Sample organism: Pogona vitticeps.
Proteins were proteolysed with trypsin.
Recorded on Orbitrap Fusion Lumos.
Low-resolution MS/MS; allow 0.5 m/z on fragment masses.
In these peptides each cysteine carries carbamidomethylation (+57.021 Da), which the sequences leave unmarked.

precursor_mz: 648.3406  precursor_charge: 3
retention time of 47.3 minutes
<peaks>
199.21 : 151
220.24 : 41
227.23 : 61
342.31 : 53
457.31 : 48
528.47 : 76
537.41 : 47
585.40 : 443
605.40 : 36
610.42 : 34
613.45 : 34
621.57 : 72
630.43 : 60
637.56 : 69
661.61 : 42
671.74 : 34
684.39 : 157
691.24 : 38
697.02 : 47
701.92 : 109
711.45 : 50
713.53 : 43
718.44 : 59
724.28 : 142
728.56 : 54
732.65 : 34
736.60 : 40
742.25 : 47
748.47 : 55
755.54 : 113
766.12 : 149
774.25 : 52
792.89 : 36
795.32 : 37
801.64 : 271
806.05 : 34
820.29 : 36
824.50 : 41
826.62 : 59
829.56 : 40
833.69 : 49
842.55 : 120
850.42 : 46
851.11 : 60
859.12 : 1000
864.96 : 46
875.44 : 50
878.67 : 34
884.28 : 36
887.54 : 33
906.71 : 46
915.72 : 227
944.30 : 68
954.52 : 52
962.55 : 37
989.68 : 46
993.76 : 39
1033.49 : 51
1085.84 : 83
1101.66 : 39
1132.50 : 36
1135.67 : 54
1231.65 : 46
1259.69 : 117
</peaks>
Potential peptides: {"LLDAQERQFSAVGAANPR": "99%"}
PTMs: none | Error: -1.1 ppm | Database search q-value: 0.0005 | Source protein: Ras/Rap GTPase-activating protein SynGAP isoform X7 (SYNGAP1, A0ABM5FCW4) | Protein positions: 1203-1220 | Taxon: Pogona vitticeps | Precursor neutral mass: 1942.000 Da | Residues the ladder does not order: A15-R18
Fragment matches: 199.21 -> a(2), 227.23 -> b(2), 342.31 -> b(3), 457.31 -> y(4), 528.47 -> y(5), 585.40 -> y(6), 630.43 -> b(11)++, 637.56 -> y(12)++, 684.39 -> y(7), 701.92 -> y(13)++, 755.54 -> y(8), 766.12 -> y(14)++, 801.64 -> y(15)++, 824.50 -> y(9)-H2O, 826.62 -> b(7), 842.55 -> y(9), 859.12 -> y(16)++, 915.72 -> y(17)++, 954.52 -> b(8), 989.68 -> y(10), 1101.66 -> b(9), 1259.69 -> b(11)